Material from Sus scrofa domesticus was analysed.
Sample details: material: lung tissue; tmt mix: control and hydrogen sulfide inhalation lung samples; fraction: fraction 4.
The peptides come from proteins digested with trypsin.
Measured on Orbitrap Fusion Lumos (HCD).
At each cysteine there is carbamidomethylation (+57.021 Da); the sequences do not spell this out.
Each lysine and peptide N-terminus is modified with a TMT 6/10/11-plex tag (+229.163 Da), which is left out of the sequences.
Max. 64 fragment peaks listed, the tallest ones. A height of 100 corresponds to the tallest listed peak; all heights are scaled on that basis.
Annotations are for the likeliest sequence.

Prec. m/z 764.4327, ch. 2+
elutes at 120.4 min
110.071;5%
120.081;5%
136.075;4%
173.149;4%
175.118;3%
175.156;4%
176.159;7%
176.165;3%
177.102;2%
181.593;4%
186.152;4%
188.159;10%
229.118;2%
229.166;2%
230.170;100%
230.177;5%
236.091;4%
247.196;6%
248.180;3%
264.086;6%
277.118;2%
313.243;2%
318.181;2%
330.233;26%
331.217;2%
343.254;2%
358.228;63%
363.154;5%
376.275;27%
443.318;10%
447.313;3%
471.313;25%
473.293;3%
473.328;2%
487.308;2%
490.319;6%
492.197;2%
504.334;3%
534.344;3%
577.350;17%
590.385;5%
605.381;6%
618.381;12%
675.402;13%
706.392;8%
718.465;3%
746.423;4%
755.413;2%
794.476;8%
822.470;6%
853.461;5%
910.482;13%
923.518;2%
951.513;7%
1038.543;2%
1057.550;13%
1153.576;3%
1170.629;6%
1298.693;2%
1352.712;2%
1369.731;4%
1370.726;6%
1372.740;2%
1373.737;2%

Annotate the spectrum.
120.08 → immonium F
230.17 → intact tag
277.12 → internal-FE
318.18 → internal-IFG
330.23 → a1
358.23 → b1
376.28 → y1
443.32 → a2
471.31 → b2
473.29 → y2-NH3
490.32 → y2
577.35 → y3
590.39 → a3
618.38 → b3
675.40 → b4
706.39 → y4
794.48 → a5
822.47 → b5
853.46 → y5
910.48 → y6
923.52 → a6
951.51 → b6
1038.54 → b7
1057.55 → y7
1170.63 → y8

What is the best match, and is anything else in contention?
QIFGFESNK
P(correct): 99%

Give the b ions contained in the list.
b1, b2, b3, b4, b5, b6 and b7.

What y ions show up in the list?
y1, y2, y3, y4, y5, y6, y7 and y8.